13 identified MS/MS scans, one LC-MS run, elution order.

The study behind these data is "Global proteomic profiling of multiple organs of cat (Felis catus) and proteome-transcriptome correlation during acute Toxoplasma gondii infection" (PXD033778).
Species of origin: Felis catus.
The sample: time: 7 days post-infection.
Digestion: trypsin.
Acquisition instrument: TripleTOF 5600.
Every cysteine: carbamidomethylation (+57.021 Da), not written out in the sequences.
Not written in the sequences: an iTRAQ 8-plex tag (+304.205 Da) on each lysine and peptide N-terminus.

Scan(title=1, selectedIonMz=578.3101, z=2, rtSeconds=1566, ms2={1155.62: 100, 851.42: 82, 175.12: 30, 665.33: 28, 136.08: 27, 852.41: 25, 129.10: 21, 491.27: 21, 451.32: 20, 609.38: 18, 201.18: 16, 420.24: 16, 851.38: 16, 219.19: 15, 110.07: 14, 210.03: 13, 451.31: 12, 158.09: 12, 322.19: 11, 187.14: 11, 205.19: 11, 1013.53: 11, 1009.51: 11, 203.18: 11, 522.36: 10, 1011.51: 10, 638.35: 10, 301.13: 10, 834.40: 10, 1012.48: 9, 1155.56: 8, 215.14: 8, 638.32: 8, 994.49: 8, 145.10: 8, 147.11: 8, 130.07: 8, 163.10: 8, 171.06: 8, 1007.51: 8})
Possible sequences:
* WGSQAFR, probability 90%
Formula: C46[13C]7H78N15[15N]O13
Theoretical neutral mass: 1154.6139 Da
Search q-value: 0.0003
Protein: Iron-responsive element-binding protein 1 (ACO1, A0ABI7X6T6)
Protein's organism: Felis catus
Annotation:
p 1155.62
y1 175.12
y6 665.33
y1-NH3 158.09
y2 322.19

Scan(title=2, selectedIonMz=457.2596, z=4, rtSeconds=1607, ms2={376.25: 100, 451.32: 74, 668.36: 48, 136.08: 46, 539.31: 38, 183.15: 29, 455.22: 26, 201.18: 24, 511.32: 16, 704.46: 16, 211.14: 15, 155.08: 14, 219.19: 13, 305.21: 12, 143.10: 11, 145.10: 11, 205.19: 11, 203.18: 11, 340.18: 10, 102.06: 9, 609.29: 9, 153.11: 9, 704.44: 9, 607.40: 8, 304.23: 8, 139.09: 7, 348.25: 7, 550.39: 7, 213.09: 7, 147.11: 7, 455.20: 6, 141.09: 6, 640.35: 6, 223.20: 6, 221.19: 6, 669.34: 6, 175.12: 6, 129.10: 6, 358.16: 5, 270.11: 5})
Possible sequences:
* AYEPLEDPGVK, probability 99%
Formula: C69[13C]14H132N18[15N]2O25
Theoretical neutral mass: 1825.0083 Da
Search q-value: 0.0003
Protein: Transaldolase (TALDO1, A0ABI7W701)
Protein's organism: Felis catus
Annotation:
b1 376.25
y1 451.32
b3 668.36
imm Y 136.08
b2 539.31
int PL-CO 183.15
a2 511.32
y4 704.46
int PL 211.14
int PG 155.08
whole tag 305.21
int EPL 340.18
imm E 102.06
int PLEDPG 609.29
y3 607.40
a1 348.25
y2 550.39
int DP 213.09
a3 640.35
int LED 358.16
int DPG 270.11

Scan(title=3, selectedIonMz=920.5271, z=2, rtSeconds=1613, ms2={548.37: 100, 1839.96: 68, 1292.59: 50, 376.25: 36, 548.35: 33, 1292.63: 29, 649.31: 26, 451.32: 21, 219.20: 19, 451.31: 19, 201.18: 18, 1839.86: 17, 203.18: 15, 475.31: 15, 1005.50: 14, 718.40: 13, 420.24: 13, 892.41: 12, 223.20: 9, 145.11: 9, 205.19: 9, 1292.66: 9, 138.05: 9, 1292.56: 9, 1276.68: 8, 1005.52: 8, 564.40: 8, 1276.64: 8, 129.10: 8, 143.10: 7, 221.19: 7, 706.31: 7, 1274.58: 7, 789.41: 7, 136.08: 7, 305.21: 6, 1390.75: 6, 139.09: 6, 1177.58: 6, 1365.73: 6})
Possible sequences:
* AVAGDASESALLK, probability 90%
Formula: C66[13C]14H138N20[15N]2O26
Theoretical neutral mass: 1839.0563 Da
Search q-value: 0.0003
Protein: Sodium/potassium-transporting ATPase subunit alpha (ATP1A1, A0ABI8A2Q4)
Protein's organism: Felis catus
Annotation:
b1 376.25
y1 451.32
b2 475.31
b5 718.40
b11 1276.68
b8 1005.52
y2 564.40
whole tag 305.21
y11 1365.73

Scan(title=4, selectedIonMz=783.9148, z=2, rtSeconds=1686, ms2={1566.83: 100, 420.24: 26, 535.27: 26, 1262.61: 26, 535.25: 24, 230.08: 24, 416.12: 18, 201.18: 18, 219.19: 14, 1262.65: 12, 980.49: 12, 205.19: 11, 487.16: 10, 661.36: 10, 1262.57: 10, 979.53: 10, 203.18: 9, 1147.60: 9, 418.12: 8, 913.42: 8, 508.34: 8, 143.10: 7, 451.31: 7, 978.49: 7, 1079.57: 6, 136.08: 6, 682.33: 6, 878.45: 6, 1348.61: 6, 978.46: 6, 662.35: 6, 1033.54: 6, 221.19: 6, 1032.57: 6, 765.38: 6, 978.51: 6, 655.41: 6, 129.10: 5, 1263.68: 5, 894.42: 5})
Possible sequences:
* DDFTEFGK, probability 99%
Formula: C57[13C]14H107N15[15N]2O22
Theoretical neutral mass: 1565.8187 Da
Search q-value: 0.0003
Protein: Eukaryotic translation initiation factor 3 subunit J (EIF3J, A0ABI8A955)
Protein's organism: Felis catus
Annotation:
p 1566.83
b1 420.24
b2 535.27
y7 1147.60
y2 508.34
y1 451.31
b3 682.33
y6 1032.57
b4-H2O 765.38
y3 655.41
b5-H2O 894.42

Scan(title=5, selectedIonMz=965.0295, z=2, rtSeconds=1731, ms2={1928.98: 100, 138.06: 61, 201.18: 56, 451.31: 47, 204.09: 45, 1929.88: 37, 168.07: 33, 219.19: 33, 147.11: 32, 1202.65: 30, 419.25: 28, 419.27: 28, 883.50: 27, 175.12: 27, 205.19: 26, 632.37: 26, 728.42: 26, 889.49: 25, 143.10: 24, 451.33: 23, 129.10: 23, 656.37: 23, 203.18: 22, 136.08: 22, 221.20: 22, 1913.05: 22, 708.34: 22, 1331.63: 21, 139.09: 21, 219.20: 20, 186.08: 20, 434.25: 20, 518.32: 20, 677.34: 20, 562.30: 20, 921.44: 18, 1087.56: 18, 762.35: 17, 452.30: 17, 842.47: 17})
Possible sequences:
* NVNQEVVDFEK, probability 90%
Formula: C71[13C]14H137N21[15N]2O27
Theoretical neutral mass: 1928.0465 Da
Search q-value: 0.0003
Protein: Protein HTATIP2 (HTATIP2, A0ABI7Z7N9)
Protein's organism: Felis catus
Annotation:
y1 451.31
b8 1202.65
b1 419.25
b3 632.37
b2 518.32
y4 842.47

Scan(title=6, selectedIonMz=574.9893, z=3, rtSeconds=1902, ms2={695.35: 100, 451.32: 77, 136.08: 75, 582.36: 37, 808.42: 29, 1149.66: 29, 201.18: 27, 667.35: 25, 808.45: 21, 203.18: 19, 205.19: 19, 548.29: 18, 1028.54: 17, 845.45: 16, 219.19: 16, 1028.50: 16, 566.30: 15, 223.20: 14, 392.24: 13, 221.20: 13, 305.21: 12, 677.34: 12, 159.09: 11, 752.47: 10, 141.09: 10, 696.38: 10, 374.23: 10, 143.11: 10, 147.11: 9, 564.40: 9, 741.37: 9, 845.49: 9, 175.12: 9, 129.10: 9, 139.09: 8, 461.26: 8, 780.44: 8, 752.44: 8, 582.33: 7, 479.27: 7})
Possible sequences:
* SSSEIYGLMK, probability 99%
Formula: C62[13C]14H127N17[15N]2O23S
Theoretical neutral mass: 1721.9483 Da
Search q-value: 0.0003
Annotation:
b4 695.35
y1 451.32
imm Y 136.08
y2 582.36
b5 808.42
a4 667.35
b3-H2O 548.29
b7 1028.54
b3 566.30
b1 392.24
whole tag 305.21
b4-H2O 677.34
y4 752.47
b2-H2O 461.26
a5 780.44
b2 479.27

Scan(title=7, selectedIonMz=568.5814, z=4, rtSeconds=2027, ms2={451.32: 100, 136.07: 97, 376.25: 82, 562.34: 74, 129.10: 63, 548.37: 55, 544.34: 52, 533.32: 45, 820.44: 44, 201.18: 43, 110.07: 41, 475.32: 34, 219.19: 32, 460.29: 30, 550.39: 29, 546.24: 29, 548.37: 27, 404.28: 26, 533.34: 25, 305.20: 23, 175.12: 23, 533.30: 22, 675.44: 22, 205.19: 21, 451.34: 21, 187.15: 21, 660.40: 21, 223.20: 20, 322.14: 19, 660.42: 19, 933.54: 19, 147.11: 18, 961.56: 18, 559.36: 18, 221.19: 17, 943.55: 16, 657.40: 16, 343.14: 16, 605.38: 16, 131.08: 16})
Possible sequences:
* AVSIQTGYLIQSTGPK, probability 90%
Formula: C88[13C]14H171N25[15N]2O30
Theoretical neutral mass: 2270.3096 Da
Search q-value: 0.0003
Protein: START domain-containing protein (STARD10, A0ABI7ZHJ0)
Protein's organism: Felis catus
Annotation:
y1 451.32
imm Y 136.07
b1 376.25
b3 562.34
y2 548.37
b3-H2O 544.34
b2 475.32
b4 675.44
int TGY 322.14
b7 961.56
b7-H2O 943.55

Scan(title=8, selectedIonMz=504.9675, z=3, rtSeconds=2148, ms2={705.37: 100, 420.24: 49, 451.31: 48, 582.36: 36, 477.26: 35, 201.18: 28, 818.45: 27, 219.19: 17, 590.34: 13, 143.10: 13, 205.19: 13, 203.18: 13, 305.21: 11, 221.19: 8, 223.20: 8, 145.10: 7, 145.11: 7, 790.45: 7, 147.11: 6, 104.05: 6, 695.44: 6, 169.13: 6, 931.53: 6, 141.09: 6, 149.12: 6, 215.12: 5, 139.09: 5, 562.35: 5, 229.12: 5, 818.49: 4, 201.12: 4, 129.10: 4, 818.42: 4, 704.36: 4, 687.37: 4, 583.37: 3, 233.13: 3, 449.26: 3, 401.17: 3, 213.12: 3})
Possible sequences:
* EEAALLMK, probability 98%
Formula: C53[13C]14H117N15[15N]2O19S
Theoretical neutral mass: 1511.8843 Da
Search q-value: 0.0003
Protein: Tetratricopeptide repeat and ankyrin repeat containing 1 (TRANK1, A0ABI7WT92)
Protein's organism: Felis catus
Annotation:
b4 705.37
y1 451.31
y2 582.36
b5 818.45
a5 790.45
imm M 104.05
y3 695.44
b6 931.53

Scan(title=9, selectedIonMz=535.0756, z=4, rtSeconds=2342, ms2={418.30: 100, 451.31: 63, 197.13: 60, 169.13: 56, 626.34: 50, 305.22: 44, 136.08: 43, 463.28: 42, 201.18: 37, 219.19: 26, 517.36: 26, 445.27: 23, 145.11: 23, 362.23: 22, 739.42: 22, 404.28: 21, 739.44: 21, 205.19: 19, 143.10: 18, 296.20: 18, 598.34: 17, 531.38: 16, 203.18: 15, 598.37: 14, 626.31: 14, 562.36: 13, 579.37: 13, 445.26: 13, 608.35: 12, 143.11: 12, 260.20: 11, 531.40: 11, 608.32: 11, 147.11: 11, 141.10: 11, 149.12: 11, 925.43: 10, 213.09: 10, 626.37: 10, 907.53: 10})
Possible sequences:
* GTYIPVPVVSQLQK, probability 99%
Formula: C85[13C]14H165N23[15N]2O26
Theoretical neutral mass: 2136.2768 Da
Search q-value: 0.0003
Protein: Transglutaminase-like domain-containing protein (F13A1, A0ABI7ZQ87)
Protein's organism: Felis catus
Annotation:
y1 451.31
b3 626.34
imm Y 136.08
b2 463.28
b2-H2O 445.27
b1 362.23
b4 739.44
int VPV 296.20
a3 598.34
y2-NH3 562.36
y2 579.37
b3-H2O 608.32
y5 907.53

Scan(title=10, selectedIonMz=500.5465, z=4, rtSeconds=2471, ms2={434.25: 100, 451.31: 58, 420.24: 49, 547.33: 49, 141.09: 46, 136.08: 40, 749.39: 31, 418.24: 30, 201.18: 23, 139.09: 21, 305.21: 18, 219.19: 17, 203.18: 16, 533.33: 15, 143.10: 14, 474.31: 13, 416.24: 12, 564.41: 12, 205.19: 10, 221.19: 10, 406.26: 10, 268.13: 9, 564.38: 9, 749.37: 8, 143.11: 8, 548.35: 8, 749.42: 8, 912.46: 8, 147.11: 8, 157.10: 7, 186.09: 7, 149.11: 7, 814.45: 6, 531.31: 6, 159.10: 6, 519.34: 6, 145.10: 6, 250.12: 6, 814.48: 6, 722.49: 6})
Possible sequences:
* ELPSTFGQLSALK, probability 90%
Formula: C77[13C]14H151N21[15N]2O26
Theoretical neutral mass: 1998.1611 Da
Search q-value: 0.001
Protein: Leucine rich repeat containing 57 (LRRC57, A0ABI7XS16)
Protein's organism: Felis catus
Annotation:
b1 434.25
y1 451.31
b2 547.33
whole tag 305.21
a1 406.26
b5-H2O 814.45
a2 519.34

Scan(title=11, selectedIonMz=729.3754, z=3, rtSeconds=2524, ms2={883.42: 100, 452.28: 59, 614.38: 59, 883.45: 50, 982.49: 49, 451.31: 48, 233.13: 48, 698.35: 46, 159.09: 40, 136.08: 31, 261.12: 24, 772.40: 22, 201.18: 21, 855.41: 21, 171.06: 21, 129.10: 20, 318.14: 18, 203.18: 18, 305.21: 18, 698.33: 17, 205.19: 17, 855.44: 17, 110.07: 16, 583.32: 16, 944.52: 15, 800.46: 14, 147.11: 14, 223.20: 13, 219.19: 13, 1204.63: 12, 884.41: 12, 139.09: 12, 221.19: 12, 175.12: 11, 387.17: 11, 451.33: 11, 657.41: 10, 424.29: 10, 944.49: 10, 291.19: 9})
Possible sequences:
* FMDGQVPYGSWYK, probability 99%
Formula: C89[13C]14H148N22[15N]2O26S
Theoretical neutral mass: 2185.1128 Da
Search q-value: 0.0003
Protein: Sulfotransferase (SULT1E1, A0A1D6VC49)
Protein's organism: Felis catus
Annotation:
b5 883.42
b1 452.28
y2 614.38
b6 982.49
y1 451.31
int PY-CO 233.13
b3 698.35
imm W 159.09
imm Y 136.08
int PY 261.12
int PYG 318.14
whole tag 305.21
b2 583.32
y5 944.52
y3 800.46
y7 1204.63
a1 424.29

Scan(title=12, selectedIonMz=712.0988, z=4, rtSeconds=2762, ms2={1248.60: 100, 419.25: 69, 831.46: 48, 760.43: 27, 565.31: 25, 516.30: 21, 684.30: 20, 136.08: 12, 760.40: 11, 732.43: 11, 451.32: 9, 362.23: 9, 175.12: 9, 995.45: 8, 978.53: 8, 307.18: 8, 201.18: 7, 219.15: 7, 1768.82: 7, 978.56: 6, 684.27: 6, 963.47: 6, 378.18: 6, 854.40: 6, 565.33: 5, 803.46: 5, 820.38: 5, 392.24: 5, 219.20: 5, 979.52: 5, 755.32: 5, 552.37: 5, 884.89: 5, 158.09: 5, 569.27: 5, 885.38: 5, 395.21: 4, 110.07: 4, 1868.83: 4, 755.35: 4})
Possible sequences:
* GGPPFAFVEFEDPRDAEDAVYGR, probability 99%
Formula: C122[13C]7H185N32[15N]O40
Theoretical neutral mass: 2844.3662 Da
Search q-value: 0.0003
Protein: RRM domain-containing protein (SRSF1, A0ABI7ZQ09)
Protein's organism: Felis catus
Annotation:
y11 1248.60
b2 419.25
b6 831.46
b5 760.43
y5 565.31
b3 516.30
imm Y 136.08
a5 732.43
b1 362.23
y1 175.12
y9 995.45
b7 978.53
y3-NH3 378.18
y14²⁺ 820.38
y15²⁺ 884.89
y1-NH3 158.09
y3 395.21

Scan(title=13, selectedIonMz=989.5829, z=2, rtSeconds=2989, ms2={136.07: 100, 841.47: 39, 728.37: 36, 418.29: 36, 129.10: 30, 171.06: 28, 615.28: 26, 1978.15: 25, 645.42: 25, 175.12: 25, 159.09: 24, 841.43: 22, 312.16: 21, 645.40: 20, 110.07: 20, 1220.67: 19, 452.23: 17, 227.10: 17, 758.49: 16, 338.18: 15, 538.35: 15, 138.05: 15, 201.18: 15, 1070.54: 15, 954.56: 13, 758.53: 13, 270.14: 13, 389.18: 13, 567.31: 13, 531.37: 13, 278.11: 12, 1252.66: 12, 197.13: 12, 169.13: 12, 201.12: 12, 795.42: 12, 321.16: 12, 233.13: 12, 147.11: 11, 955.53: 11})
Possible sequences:
* ILNLPELIDDSK, probability 90%
Formula: C75[13C]14H152N20[15N]2O27
Theoretical neutral mass: 1977.1608 Da
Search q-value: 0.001
Protein: Succinyl-CoA:glutarate-CoA transferase (SUGCT, A0ABI7XEL0)
Protein's organism: Felis catus
Annotation:
b1 418.29
b3 645.42
y8 1220.67
y2 538.35
b2 531.37